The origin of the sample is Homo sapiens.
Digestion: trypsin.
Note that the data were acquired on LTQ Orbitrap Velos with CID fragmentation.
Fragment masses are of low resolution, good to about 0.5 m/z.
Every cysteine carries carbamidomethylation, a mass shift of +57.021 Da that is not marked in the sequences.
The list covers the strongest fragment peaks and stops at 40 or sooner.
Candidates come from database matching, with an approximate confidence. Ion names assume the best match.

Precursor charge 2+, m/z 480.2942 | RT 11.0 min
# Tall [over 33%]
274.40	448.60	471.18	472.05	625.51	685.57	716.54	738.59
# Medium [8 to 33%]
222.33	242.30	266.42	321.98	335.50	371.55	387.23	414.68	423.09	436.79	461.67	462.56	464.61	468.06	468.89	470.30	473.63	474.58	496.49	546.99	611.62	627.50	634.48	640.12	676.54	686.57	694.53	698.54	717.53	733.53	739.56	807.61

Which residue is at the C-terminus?
Lysine (K)

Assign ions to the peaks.
222.33 = b2; 266.42 = y2; 335.50 = b3; 471.18 = p-H2O(2+); 496.49 = y4; 625.51 = y5; 676.54 = b6-H2O; 694.53 = b6; 738.59 = y6; 739.56 = y6 isotope; 807.61 = b7

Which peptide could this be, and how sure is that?
SK[Label:13C(6)]IETEIK[Label:13C(6)] [0.99]